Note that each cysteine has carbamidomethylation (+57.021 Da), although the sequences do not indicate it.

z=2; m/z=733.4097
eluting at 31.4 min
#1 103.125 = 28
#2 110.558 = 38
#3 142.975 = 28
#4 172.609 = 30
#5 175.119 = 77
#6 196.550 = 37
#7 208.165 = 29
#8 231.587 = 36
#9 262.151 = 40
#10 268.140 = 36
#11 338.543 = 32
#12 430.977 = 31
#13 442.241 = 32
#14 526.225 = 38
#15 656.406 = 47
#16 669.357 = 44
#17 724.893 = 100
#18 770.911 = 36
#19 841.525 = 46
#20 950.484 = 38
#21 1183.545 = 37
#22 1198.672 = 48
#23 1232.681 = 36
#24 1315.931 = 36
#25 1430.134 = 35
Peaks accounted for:
mz,ion
175.119,y1
656.406,y6
841.525,y8
1198.672,y11
268.140,b2
526.225,b4
724.893,p-NH3(2+)
Call: [Gln->pyro-Glu]-QREEVGKPTAVIR
Estimated confidence: 0.90
Modified residues: cyclisation to pyroglutamate on the N-terminus; Chemical formula: C63H108N20O20; Monoisotopic mass: 1464.8049 Da; Error: -0.0 ppm; Backbone bonds with an ion: 5 of 12; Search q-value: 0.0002; From protein: Dihydropyrimidinase (DPYS, A0A671VFD2); Protein positions: 474-486; Taxon: Sparus aurata; Observed mass: 1464.805 Da; Order not fixed by the main ion series: Q1-R2, G6-K7, P8-I12

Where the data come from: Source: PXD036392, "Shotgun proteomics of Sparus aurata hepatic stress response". Material from Sparus aurata was analysed. Sample conditions: material: liver; trial: net handling; time: 45 days. Proteins were subjected to digestion with trypsin. Instrument | Q Exactive.